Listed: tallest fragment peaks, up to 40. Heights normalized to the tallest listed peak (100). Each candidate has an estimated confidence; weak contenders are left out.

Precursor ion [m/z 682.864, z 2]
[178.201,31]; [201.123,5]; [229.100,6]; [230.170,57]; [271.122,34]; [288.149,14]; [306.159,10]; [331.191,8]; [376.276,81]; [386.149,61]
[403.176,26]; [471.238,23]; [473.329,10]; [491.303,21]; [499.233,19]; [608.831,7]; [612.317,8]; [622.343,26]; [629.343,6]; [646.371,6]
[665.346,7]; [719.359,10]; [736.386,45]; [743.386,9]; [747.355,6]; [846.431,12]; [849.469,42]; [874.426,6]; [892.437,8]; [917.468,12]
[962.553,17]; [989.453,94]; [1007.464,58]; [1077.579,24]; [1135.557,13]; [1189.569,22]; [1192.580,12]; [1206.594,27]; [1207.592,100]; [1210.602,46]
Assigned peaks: 376.28 is y1 +K[TMT6plex]; 491.30 is y2 +D; 622.34 is y3 +M; 736.39 is y4 +N; 849.47 is y5 +L; 962.55 is y6 +I; 1077.58 is y7 +D; 288.15 is b2 +MR; 403.18 is b3 +D; 629.34 is b5 +IL; 743.39 is b6 +N; 874.43 is b7 +M; 989.45 is b8 +D; 719.36 is y4-NH3; 608.83 is y8-NH3²⁺; 271.12 is b2-NH3; 386.15 is b3-NH3; 499.23 is b4-NH3; 612.32 is b5-NH3; 846.43 is a7; 230.17 is cleaved tag
Candidates:
1. MRDILNMDK[TMT6plex]: near certain, 99%
Modified residues: a TMT 6/10/11-plex tag on K9
Molecular formula: C54[13C]4H102N15[15N]O17S2
Calculated monoisotopic mass: 1363.7155 Da
Intensity explained: 60%
Bond coverage: 7 of 8
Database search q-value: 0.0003
From protein: Carbamoyl-phosphate synthase [ammonia], mitochondrial (Cps1, Q8C196)
Location: 881-889
Neutral mass: 1363.713 Da

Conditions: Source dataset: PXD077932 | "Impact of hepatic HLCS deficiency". This one is from Mus musculus. Recorded for this sample: run type: fraction series; material: liver; genotype: Hlcs floxed; time: 24 h fasted; tmt mix: eGFP-injected control and iCre-injected Hlcs liver knockout; fraction: 13. Enzymatic digestion was performed using trypsin. MS2 spectra: HCD, acquired on Orbitrap Fusion Lumos.